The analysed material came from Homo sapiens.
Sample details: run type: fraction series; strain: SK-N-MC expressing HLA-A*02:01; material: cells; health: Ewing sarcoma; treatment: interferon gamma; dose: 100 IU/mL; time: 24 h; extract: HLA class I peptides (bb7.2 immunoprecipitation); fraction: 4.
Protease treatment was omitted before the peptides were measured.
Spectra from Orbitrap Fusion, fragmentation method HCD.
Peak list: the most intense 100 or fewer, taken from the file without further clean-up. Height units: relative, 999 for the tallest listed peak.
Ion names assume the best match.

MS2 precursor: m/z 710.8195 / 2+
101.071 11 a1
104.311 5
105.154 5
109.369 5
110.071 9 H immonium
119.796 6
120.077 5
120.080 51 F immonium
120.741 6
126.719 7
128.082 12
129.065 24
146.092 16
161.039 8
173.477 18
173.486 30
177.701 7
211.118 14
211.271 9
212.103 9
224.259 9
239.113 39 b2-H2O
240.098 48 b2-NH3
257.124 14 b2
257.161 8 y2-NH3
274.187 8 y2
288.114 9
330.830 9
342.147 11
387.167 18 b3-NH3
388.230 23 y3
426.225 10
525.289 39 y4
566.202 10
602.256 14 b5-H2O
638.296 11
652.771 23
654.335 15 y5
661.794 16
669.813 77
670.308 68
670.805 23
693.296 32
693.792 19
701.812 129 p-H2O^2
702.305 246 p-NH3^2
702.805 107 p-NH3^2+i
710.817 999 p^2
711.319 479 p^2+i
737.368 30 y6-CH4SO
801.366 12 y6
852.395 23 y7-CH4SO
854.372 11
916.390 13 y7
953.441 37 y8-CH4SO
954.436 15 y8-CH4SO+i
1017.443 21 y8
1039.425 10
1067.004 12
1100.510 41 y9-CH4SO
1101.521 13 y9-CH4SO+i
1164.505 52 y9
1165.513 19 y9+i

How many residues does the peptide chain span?
11 residues long.

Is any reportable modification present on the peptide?
Yes, the following: oxidation on M6.

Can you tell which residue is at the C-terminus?
Valine (V).

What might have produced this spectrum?
QQFTDM(ox)EHNRV
Chance of being right: 0.99